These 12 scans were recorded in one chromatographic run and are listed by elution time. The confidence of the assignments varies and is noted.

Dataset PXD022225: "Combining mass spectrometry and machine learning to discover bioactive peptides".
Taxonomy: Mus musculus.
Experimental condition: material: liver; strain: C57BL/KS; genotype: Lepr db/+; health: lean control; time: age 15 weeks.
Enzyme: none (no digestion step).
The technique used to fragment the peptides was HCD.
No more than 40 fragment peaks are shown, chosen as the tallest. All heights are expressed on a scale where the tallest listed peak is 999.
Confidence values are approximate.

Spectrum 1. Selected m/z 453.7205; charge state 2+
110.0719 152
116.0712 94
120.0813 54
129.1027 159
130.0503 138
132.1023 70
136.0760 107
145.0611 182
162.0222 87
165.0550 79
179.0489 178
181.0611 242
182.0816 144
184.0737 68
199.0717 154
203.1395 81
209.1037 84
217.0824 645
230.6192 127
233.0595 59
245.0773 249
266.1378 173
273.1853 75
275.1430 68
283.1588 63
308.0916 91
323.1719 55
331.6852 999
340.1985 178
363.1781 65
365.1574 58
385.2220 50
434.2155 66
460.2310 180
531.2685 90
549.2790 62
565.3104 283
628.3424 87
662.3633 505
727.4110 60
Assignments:
y1 +L: 132.1023
y2 +A: 203.1395
y3 +H: 340.1985
y5 +PQ: 565.3104
y5^2: 283.1588
y6 +P: 662.3633
y6^2: 331.6852
b2 +DE: 245.0773
y6-NH3^2: 323.1719
a2: 217.0824
HA internal: 209.1037
PQH internal: 363.1781
PQHA internal: 434.2155
PPQH internal: 460.2310
PPQHA internal: 531.2685
imm H: 110.0719
Interpretation: DEPPQHAL
Confidence in the match: 0.95
Precursor mass error: +2.4 ppm; Share of listed intensity explained: 59%; Bond coverage: 5 of 7; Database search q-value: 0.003; Observed mass: 905.426 Da

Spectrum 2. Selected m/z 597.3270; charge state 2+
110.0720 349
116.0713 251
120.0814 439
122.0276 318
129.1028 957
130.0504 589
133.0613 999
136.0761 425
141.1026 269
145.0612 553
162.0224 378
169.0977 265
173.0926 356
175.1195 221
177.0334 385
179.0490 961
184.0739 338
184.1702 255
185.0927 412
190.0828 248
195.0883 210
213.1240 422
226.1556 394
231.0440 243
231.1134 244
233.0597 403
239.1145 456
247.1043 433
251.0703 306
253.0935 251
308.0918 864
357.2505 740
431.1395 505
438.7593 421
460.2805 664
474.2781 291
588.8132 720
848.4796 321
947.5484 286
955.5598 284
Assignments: no assignments
Interpretation: unassigned
Observed mass: 1192.639 Da

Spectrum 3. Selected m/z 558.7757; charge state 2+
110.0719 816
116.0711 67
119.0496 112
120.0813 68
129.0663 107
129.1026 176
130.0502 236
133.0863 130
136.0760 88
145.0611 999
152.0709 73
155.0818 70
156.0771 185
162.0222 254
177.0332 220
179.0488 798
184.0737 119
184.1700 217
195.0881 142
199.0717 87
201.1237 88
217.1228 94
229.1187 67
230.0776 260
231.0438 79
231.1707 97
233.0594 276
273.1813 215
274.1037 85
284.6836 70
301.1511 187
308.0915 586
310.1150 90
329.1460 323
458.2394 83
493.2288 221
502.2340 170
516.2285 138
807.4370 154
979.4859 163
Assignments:
y6: 807.4370
y8 +GD: 979.4859
b2 +HG: 195.0881
b3 +D: 310.1150
b8^2: 493.2288
y2-H2O: 229.1187
imm H: 110.0719
imm Y: 136.0760
Interpretation: HGDIRQYDI
Confidence in the match: 0.85
Precursor mass error: +0.8 ppm; Share of listed intensity explained: 21%; Bond coverage: 4 of 8; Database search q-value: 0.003; Observed mass: 1115.537 Da

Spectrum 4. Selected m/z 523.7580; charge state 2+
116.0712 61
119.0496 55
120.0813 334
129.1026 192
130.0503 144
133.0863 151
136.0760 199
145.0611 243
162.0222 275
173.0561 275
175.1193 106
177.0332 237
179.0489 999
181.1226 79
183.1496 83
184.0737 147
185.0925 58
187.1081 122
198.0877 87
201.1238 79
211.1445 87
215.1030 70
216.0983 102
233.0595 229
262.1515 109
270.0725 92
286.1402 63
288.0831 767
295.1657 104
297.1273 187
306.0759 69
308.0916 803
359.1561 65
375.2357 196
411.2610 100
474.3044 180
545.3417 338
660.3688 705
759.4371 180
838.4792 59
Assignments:
y1 +R: 175.1193
y2 +S: 262.1515
y3 +L: 375.2357
y4 +V: 474.3044
y5 +A: 545.3417
y6 +D: 660.3688
y7 +V: 759.4371
b2 +DG: 173.0561
b3 +D: 288.0831
b3-H2O: 270.0725
a2: 145.0611
VDA internal: 286.1402
Interpretation: DGDVDAVLSR
Confidence in the match: 0.99
Precursor mass error: -2.4 ppm; Share of listed intensity explained: 39%; Bond coverage: 8 of 9; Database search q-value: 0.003; Observed mass: 1045.501 Da

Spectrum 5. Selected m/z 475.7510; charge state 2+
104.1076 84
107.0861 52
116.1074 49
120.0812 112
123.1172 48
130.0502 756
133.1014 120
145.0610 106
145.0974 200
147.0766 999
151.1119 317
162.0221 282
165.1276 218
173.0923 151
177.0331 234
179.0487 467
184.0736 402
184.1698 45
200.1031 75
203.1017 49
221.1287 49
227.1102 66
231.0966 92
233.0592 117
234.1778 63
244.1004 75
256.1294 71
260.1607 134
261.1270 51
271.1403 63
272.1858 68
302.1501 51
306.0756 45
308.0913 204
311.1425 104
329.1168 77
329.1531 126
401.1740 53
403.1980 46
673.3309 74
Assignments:
y1 +Q: 147.0766
y2 +L: 260.1607
b2 +TA: 173.0923
y1-NH3: 130.0502
b3-H2O: 256.1294
b4-H2O: 403.1980
b7-H2O: 673.3309
a2: 145.0974
AQA internal: 271.1403
imm F: 120.0812
Interpretation: TATFAQALQ
Confidence in the match: 0.75
Observed mass: 949.487 Da

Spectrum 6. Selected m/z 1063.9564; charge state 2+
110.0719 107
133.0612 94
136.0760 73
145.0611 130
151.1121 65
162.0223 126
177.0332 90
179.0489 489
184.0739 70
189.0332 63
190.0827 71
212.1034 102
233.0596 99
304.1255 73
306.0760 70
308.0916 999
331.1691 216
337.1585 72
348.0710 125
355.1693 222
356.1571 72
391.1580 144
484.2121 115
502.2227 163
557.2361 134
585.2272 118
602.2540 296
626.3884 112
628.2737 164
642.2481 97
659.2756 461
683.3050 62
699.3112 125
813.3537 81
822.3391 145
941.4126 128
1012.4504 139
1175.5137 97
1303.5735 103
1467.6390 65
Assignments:
y1 +N: 133.0612
y2 +G: 190.0827
b2 +NP: 212.1034
b16-H2O: 1467.6390
imm H: 110.0719
Interpretation: NPGNDVRMAGGSGSQGHGSNGGN
Confidence in the match: 0.60
Observed mass: 2125.898 Da

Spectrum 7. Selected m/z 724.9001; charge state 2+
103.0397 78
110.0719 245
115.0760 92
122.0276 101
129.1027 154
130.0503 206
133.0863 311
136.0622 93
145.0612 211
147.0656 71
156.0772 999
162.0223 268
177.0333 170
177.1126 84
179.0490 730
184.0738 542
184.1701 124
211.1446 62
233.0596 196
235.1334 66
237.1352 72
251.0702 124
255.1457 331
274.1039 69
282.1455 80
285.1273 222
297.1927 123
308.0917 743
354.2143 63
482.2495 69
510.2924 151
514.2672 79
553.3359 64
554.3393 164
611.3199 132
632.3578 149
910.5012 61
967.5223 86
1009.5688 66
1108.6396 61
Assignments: no assignments
Interpretation: no peptide assigned
Observed mass: 1447.786 Da

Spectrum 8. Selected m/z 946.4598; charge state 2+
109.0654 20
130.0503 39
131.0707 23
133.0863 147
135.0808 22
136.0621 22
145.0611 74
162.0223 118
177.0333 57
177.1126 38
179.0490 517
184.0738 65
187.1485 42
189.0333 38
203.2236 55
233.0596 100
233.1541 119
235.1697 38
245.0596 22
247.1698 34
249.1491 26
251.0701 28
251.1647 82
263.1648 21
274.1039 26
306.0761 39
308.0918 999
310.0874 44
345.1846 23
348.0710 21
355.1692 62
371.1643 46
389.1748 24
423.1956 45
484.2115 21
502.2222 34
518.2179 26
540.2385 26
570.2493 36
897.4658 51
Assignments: no assignments
Interpretation: unidentified
Observed mass: 1890.905 Da

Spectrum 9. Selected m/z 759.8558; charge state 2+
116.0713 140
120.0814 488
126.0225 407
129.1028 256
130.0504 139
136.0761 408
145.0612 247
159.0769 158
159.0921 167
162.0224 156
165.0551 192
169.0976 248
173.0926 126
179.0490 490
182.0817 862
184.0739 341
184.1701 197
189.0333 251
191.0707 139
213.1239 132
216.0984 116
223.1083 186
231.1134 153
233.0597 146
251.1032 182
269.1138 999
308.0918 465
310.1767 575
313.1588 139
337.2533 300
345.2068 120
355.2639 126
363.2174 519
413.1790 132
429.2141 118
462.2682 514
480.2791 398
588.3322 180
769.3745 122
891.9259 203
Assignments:
y1 +Y: 182.0817
y2 +S: 269.1138
b2 +GS: 145.0612
y2-H2O: 251.1032
b6-H2O: 413.1790
SGA internal: 216.0984
imm F: 120.0814
imm Y: 136.0761
Interpretation: GSSGAAATQSLFTASY
Confidence in the match: 0.60
Observed mass: 1517.697 Da

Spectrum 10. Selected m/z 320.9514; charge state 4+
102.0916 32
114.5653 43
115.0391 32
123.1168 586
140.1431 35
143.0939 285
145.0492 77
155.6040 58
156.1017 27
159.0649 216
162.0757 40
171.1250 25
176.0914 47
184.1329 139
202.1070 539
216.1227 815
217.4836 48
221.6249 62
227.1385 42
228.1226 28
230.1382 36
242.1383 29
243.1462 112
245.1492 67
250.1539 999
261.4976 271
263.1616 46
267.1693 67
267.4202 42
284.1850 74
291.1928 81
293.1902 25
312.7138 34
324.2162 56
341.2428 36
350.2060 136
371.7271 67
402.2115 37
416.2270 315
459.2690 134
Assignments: no assignments
Interpretation: no confident match
Observed mass: 1279.776 Da

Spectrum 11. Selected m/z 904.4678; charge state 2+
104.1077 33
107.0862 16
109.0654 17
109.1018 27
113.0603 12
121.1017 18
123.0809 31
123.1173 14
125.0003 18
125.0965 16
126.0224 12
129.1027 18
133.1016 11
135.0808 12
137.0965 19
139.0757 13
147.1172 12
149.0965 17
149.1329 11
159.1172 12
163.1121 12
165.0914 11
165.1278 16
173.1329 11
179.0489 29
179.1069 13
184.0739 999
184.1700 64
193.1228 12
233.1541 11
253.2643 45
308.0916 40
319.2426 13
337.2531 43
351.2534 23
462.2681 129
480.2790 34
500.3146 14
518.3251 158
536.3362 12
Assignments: no assignments
Interpretation: unknown
Observed mass: 1806.921 Da

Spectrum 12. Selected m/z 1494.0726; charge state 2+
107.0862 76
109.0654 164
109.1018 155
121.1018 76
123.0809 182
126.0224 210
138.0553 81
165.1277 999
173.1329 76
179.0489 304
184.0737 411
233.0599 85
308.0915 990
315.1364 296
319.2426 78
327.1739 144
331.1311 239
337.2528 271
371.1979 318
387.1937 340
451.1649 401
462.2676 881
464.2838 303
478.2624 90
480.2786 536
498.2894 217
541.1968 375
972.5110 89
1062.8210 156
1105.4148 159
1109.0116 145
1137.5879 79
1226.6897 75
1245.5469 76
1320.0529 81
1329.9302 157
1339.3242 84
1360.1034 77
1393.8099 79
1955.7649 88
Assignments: no assignments
Interpretation: no reliable match
Observed mass: 2986.131 Da